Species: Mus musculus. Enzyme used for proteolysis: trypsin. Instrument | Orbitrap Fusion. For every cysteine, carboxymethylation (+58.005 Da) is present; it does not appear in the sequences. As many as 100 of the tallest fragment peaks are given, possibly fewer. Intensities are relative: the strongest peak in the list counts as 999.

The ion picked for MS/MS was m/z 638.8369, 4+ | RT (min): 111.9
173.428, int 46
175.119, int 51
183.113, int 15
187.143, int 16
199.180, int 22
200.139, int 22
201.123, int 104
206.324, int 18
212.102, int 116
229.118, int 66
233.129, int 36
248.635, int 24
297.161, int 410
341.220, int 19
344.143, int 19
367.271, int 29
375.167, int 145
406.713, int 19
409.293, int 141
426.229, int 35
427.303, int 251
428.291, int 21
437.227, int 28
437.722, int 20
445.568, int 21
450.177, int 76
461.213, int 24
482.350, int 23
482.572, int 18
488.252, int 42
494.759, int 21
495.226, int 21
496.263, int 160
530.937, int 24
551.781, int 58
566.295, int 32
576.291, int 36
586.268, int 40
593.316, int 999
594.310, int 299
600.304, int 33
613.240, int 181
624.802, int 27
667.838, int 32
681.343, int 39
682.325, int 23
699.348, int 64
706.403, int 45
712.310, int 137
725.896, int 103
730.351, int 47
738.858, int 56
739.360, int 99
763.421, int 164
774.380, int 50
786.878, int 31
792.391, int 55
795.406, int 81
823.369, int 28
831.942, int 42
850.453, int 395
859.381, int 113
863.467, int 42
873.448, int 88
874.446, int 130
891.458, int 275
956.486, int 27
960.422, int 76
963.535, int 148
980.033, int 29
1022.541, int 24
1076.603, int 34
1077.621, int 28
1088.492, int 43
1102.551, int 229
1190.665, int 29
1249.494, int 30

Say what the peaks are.
ion	m/z
y1	175.12
a2	201.12
int. PN	212.10
b2	229.12
y4++	248.64
y5++	297.16
int. NLL	341.22
b3	344.14
int. NPY	375.17
b8-H2O++	437.23
int. PYNL	488.25
b9++	494.76
y4	496.26
b10++	551.78
y5-NH3	576.29
y5	593.32
b11++	600.30
int. PNPYNL	699.35
y6	706.40
y13++	725.90
b13-NH3++	730.35
b13++	738.86
b13++ isotope	739.36
y7	763.42
b7-H2O	774.38
b14-NH3++	786.88
b7	792.39
b14++	795.41
y8	850.45
a8	863.47
b8-H2O	873.45
b8	891.46
y9	963.54
y18++	980.03
b10	1102.55
y11	1190.67

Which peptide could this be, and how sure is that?
#1 VEDIHPTVPNPYNLLSGLPPSHR | very strong, 99%

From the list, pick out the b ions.
b2, b3, b7, b8, b9, b10, b11, b13 and b14.

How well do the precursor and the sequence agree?
theoretical_mz=638.8369; error=+0.1 ppm.